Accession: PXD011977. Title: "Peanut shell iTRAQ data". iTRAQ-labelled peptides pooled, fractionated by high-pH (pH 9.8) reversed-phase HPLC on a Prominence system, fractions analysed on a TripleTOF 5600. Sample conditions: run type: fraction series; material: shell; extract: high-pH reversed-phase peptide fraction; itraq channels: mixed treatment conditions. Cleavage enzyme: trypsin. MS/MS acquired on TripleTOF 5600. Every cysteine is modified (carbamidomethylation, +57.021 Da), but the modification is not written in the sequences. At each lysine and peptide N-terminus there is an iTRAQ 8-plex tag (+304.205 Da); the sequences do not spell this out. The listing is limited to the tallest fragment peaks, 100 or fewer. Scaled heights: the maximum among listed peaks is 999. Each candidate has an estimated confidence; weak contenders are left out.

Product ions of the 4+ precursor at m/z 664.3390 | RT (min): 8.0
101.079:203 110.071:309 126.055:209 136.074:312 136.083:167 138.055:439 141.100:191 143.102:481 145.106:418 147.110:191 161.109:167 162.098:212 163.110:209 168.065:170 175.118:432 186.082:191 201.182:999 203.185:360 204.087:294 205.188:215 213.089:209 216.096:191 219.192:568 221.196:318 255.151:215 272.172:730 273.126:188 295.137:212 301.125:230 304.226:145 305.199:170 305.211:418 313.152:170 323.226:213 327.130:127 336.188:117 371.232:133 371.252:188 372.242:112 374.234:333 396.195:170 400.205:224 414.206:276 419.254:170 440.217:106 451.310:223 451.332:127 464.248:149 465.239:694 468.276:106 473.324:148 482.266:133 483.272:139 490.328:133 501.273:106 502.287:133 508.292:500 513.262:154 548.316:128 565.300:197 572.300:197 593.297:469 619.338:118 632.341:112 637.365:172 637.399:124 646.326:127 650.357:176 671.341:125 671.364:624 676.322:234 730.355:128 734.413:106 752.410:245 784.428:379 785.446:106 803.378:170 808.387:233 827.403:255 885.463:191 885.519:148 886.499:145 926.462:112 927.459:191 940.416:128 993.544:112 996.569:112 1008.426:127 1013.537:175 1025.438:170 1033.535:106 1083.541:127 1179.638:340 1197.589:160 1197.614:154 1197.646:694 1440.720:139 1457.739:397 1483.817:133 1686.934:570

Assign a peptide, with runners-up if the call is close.
CQTNCGKPSQTLYHVPR - almost certain, 99%

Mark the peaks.
* 110.071 = imm H
* 136.074 = imm Y
* 175.118 = y1
* 272.172 = y2
* 305.211 = intact tag
* 336.188 = y5^2+
* 371.232 = y3
* 465.239 = b1
* 508.292 = y4
* 565.300 = a2
* 593.297 = b2
* 650.357 = internal CGK
* 671.364 = y5
* 676.322 = b3-18
* 784.428 = y6
* 808.387 = b4
* 885.463 = b10^2+
* 927.459 = b11-17^2+
* 1008.426 = b6-17
* 1013.537 = y8
* 1025.438 = b6
* 1083.541 = y9-17
* 1179.638 = y10-18
* 1197.646 = y10
* 1440.720 = b7-17
* 1457.739 = b7
* 1686.934 = y12

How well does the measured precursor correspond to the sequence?
The computed m/z is 664.3492; the error is therefore -15.4 ppm.

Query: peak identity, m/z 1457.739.
The m/z 1457.739 peak is b7, meaning the first 7 residues (CQTNCGK), charge 1+.